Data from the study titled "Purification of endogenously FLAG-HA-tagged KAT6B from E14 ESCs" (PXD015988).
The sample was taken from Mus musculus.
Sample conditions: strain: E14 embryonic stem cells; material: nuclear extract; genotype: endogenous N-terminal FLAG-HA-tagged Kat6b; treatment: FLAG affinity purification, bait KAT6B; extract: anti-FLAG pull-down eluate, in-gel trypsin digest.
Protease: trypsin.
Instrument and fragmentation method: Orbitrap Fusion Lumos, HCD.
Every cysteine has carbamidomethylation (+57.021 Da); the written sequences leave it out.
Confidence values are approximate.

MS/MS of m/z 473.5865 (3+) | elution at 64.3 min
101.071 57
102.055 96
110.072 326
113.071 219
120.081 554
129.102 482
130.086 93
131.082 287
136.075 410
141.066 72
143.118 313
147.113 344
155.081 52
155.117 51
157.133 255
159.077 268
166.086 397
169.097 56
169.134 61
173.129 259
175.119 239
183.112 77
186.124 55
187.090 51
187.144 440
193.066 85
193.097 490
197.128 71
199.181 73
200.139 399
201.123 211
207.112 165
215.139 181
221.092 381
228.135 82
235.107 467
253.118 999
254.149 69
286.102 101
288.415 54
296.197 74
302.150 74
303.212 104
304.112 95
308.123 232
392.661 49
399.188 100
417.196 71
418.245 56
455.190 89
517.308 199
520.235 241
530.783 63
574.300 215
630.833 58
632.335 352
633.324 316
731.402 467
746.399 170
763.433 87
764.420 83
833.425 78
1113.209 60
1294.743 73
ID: GTISDTIVDVDRK
Reliability: firm, 99%
Chemical formula: C59H103N17O23 | Calculated monoisotopic mass: 1417.7413 Da | Error: -2.5 ppm | Intensity explained: 26% | Cleavages seen: 9 of 12 | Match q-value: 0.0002 | Organism: Mus musculus | Measured neutral mass: 1417.738 Da
Marked peaks:
101.071 57 unassigned
102.055 96 unassigned
110.072 326 unassigned
113.071 219 unassigned
120.081 554 unassigned
129.102 482 y(1)-H2O
130.086 93 y(1)-NH3
131.082 287 a(2)
136.075 410 unassigned
141.066 72 b(2)-H2O
143.118 313 unassigned
147.113 344 y(1)
155.081 52 unassigned
155.117 51 unassigned
157.133 255 unassigned
159.077 268 b(2)
166.086 397 unassigned
169.097 56 unassigned
169.134 61 unassigned
173.129 259 unassigned
175.119 239 unassigned
183.112 77 unassigned
186.124 55 unassigned
187.090 51 unassigned
187.144 440 unassigned
193.066 85 unassigned
193.097 490 unassigned
197.128 71 unassigned
199.181 73 unassigned
200.139 399 unassigned
201.123 211 unassigned
207.112 165 unassigned
215.139 181 unassigned
221.092 381 unassigned
228.135 82 unassigned
235.107 467 unassigned
253.118 999 unassigned
254.149 69 b(3)-H2O
286.102 101 SDT-H2O internal
288.415 54 unassigned
296.197 74 unassigned
302.150 74 unassigned
303.212 104 y(2)
304.112 95 SDT internal
308.123 232 unassigned
392.661 49 unassigned
399.188 100 unassigned
417.196 71 TISD internal
418.245 56 y(3)
455.190 89 unassigned
517.308 199 y(4)
520.235 241 unassigned
530.783 63 y(9)++
574.300 215 y(10)++
630.833 58 unassigned
632.335 352 y(5)
633.324 316 unassigned
731.402 467 y(6)
746.399 170 unassigned
763.433 87 unassigned
764.420 83 unassigned
833.425 78 unassigned
1113.209 60 unassigned
1294.743 73 unassigned